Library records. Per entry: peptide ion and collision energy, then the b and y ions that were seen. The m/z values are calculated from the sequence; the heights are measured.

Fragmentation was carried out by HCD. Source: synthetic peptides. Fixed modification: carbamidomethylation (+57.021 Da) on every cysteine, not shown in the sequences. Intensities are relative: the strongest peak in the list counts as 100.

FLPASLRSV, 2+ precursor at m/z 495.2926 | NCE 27
{842.509, 1} <y8> / {785.467, 1} <b7> / {729.425, 36} <y7> / {632.373, 7} <y6> / {561.336, 9} <y5> / {516.282, 1} <b5>
{474.303, 1} <y4> / {429.250, 1} <b4> / {421.758, 1} <y8²⁺> / {365.216, 100} <y7²⁺> / {361.219, 1} <y3> / {358.213, 1} <b3>
{261.160, 7} <b2> / {205.118, 1} <y2> / {118.086, 1} <y1>

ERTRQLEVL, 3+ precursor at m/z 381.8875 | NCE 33
{913.485, 3} <b7> / {543.300, 1} <b4> / {506.780, 3} <b8²⁺> / {457.246, 100} <b7²⁺> / {392.725, 21} <b6²⁺> / {379.232, 8} <y6²⁺>
{336.183, 12} <b5²⁺> / {272.154, 6} <b4²⁺> / {231.170, 2} <y2> / {132.102, 27} <y1>

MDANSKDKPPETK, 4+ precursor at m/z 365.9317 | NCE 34
{814.430, 17} <y7> / {699.404, 11} <y6> / {572.304, 35} <y10²⁺> / {571.309, 100} <y5> / {515.282, 26} <y9²⁺> / {474.256, 64} <y4>
{377.203, 5} <y3> / {343.857, 3} <y9³⁺> / {286.158, 25} <y5²⁺> / {248.160, 73} <y2> / {147.113, 24} <y1>

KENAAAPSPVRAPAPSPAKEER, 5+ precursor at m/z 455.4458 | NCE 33
{1081.564, 3} <y10> / {913.474, 9} <y8> / {844.958, 2} <y16²⁺> / {816.421, 15} <y7> / {796.431, 40} <y15²⁺> / {752.915, 87} <y14²⁺>
{729.397, 51} <b15²⁺> / {729.389, 51} <y6> / {704.389, 4} <y13²⁺> / {654.855, 2} <y12²⁺> / {632.336, 25} <y5> / {587.320, 7} <y17³⁺>
{585.299, 34} <b6> / {563.641, 35} <y16³⁺> / {561.307, 25} <b11²⁺> / {561.299, 25} <y4> / {541.285, 6} <y10²⁺> / {531.290, 38} <y15³⁺>
{514.262, 83} <b5> / {502.279, 80} <y14³⁺> / {483.256, 2} <b10²⁺> / {469.928, 2} <y13³⁺> / {457.241, 29} <y8²⁺> / {443.225, 100} <b4>
{433.204, 20} <y3> / {408.714, 8} <y7²⁺> / {372.188, 23} <b3> / {365.198, 89} <y6²⁺> / {316.672, 3} <y5²⁺> / {305.163, 8} <y8³⁺>
{304.162, 34} <y2> / {293.153, 2} <b6²⁺> / {281.153, 6} <y4²⁺> / {258.145, 13} <b2> / {257.635, 15} <b5²⁺> / {222.116, 2} <b4²⁺>
{175.119, 45} <y1>

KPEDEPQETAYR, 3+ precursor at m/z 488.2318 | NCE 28
{953.421, 4} <b8> / {864.421, 1} <y7> / {824.378, 17} <b7> / {767.368, 8} <y6> / {696.320, 13} <b6> / {667.797, 1} <y11²⁺>
{639.310, 76} <y5> / {599.267, 100} <b5> / {563.257, 2} <b10²⁺> / {554.749, 1} <y9²⁺> / {527.738, 3} <b9²⁺> / {510.267, 72} <y4>
{477.214, 8} <b8²⁺> / {470.225, 13} <b4> / {432.714, 14} <y7²⁺> / {412.693, 7} <b7²⁺> / {409.219, 31} <y3> / {355.198, 3} <b3>
{348.664, 5} <b6²⁺> / {338.182, 17} <y2> / {320.158, 1} <y5²⁺> / {300.137, 2} <b5²⁺> / {255.637, 6} <y4²⁺> / {226.155, 6} <b2>
{205.113, 1} <y3²⁺> / {175.119, 9} <y1>

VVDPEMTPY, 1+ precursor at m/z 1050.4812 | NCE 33
{869.407, 2} <b8> / {772.355, 23} <b7> / {737.317, 9} <y6> / {671.307, 19} <b6> / {540.266, 52} <b5> / {411.224, 7} <b4>
{380.182, 30} <y3> / {314.171, 34} <b3> / {279.134, 100} <y2> / {199.144, 11} <b2> / {182.081, 4} <y1>

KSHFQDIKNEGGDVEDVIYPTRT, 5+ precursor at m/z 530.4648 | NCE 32
{1098.569, 1} <b9> / {984.526, 1} <b8> / {949.948, 5} <b17²⁺> / {900.413, 33} <b16²⁺> / {856.431, 3} <b7> / {849.483, 1} <y7>
{842.900, 4} <b15²⁺> / {778.379, 13} <b14²⁺> / {750.414, 7} <y6> / {743.347, 3} <b6> / {728.844, 29} <b13²⁺> / {671.331, 2} <b12²⁺>
{671.329, 2} <b18³⁺> / {642.820, 1} <b11²⁺> / {637.330, 43} <y5> / {628.320, 2} <b5> / {614.309, 2} <b10²⁺> / {600.611, 7} <b16³⁺>
{562.269, 3} <b15³⁺> / {549.788, 1} <b9²⁺> / {547.280, 1} <y9²⁺> / {519.255, 4} <b14³⁺> / {500.262, 3} <b4> / {492.767, 1} <b8²⁺>
{486.232, 11} <b13³⁺> / {474.267, 100} <y4> / {447.890, 1} <b12³⁺> / {428.719, 1} <b7²⁺> / {377.214, 8} <y3> / {375.711, 1} <y6²⁺>
{372.177, 2} <b6²⁺> / {353.193, 3} <b3> / {319.169, 14} <y5²⁺> / {314.664, 1} <b5²⁺> / {286.149, 1} <b7³⁺> / {276.167, 2} <y2>
{250.634, 1} <b4²⁺> / {237.637, 25} <y4²⁺> / {216.134, 2} <b2> / {120.066, 1} <y1>

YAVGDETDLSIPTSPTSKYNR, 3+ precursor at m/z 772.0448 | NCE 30
{1350.701, 9} <y12> / {1263.669, 7} <y11> / {1150.585, 100} <y10> / {1076.032, 6} <y20²⁺> / {1053.532, 9} <y9> / {1040.513, 22} <y19²⁺>
{990.979, 37} <y18²⁺> / {964.426, 4} <b9> / {962.468, 9} <y17²⁺> / {952.485, 10} <y8> / {904.955, 6} <y16²⁺> / {865.453, 21} <y7>
{840.434, 15} <y15²⁺> / {789.910, 10} <y14²⁺> / {768.400, 3} <y6> / {732.396, 10} <y13²⁺> / {675.854, 12} <y12²⁺> / {667.352, 4} <y5>
{632.338, 12} <y11²⁺> / {580.320, 4} <y4> / {575.796, 61} <y10²⁺> / {527.270, 4} <y9²⁺> / {476.746, 10} <y8²⁺> / {452.225, 6} <y3>
{433.230, 9} <y7²⁺> / {334.180, 6} <y5²⁺> / {334.176, 6} <b3> / {289.162, 5} <y2> / {235.108, 67} <b2> / {175.119, 10} <y1>

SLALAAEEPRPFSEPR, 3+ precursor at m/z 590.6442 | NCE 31
{888.469, 13} <y7> / {785.405, 92} <y14²⁺> / {785.404, 92} <b8> / {749.886, 55} <y13²⁺> / {749.880, 55} <b14²⁺> / {732.367, 6} <y6>
{693.344, 100} <y12²⁺> / {657.826, 47} <y11²⁺> / {656.361, 6} <b7> / {622.307, 17} <y10²⁺> / {568.309, 4} <b11²⁺> / {557.786, 10} <y9²⁺>
{493.264, 32} <y8²⁺> / {488.246, 2} <y4> / {385.245, 3} <b4> / {272.172, 60} <y2> / {201.123, 51} <b2> / {175.119, 14} <y1>

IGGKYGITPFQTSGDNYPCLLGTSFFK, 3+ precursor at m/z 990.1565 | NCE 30
{1799.860, 4} <b17> / {1446.709, 4} <y12> / {1332.666, 11} <y11> / {1264.610, 4} <b24²⁺> / {1169.602, 100} <y10> / {1162.625, 7} <b11>
{1085.517, 4} <b20²⁺> / {1072.550, 12} <y9> / {1034.567, 7} <b10> / {912.519, 15} <y8> / {900.434, 10} <b17²⁺> / {818.902, 4} <b16²⁺>
{799.435, 20} <y7> / {790.446, 40} <b8> / {689.398, 23} <b7> / {686.351, 39} <y6> / {666.836, 4} <y11²⁺> / {632.340, 5} <b12²⁺>
{629.329, 8} <y5> / {585.305, 35} <y10²⁺> / {576.314, 13} <b6> / {528.282, 11} <y4> / {519.293, 9} <b5> / {441.250, 6} <y3>
{356.229, 7} <b4> / {294.181, 10} <y2> / {171.113, 5} <b2> / {147.113, 8} <y1>

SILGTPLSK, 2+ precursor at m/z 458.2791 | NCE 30
{715.435, 100} <y7> / {602.351, 42} <y6> / {569.329, 2} <b6> / {545.329, 6} <y5> / {444.282, 36} <y4> / {371.229, 1} <b4>
{358.221, 2} <y7²⁺> / {347.229, 1} <y3> / {314.207, 2} <b3> / {273.168, 1} <y5²⁺> / {234.145, 8} <y2> / {201.123, 42} <b2>
{147.113, 1} <y1>

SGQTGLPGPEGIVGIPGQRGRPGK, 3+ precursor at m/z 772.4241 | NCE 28
{1022.077, 6} <y21²⁺> / {971.553, 9} <y20²⁺> / {943.042, 3} <y19²⁺> / {886.500, 100} <y18²⁺> / {837.974, 4} <y17²⁺> / {809.463, 3} <y16²⁺>
{698.347, 1} <b8> / {696.415, 2} <y14²⁺> / {641.325, 1} <b7> / {611.362, 1} <y12²⁺> / {561.828, 1} <y11²⁺> / {544.273, 8} <b6>
{476.775, 2} <y9²⁺> / {431.188, 3} <b5> / {374.167, 2} <b4> / {301.187, 1} <y3> / {273.119, 3} <b3> / {147.113, 1} <y1>
{145.061, 1} <b2>

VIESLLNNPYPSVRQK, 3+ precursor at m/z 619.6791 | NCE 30
{1202.628, 12} <y10> / {1088.585, 15} <y9> / {974.542, 52} <y8> / {883.488, 9} <b8> / {879.481, 20} <y15²⁺> / {877.489, 8} <y7>
{822.939, 100} <y14²⁺> / {758.418, 43} <y13²⁺> / {714.902, 14} <y12²⁺> / {714.426, 95} <y6> / {658.359, 28} <y11²⁺> / {617.373, 5} <y5>
{601.817, 16} <y10²⁺> / {544.796, 7} <y9²⁺> / {542.318, 8} <b5> / {487.775, 12} <y8²⁺> / {431.272, 6} <y3> / {429.234, 4} <b4>
{357.716, 9} <y6²⁺> / {213.160, 51} <b2> / {147.113, 17} <y1>

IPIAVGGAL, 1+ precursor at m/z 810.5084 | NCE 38
{697.424, 4} <y8> / {679.414, 3} <b8> / {608.377, 2} <b7> / {551.355, 2} <b6> / {494.334, 6} <b5> / {487.287, 3} <y6>
{416.250, 4} <y5> / {395.265, 67} <b4> / {324.228, 26} <b3> / {317.182, 5} <y4> / {260.160, 3} <y3> / {211.144, 100} <b2>
{203.139, 6} <y2> / {132.102, 4} <y1>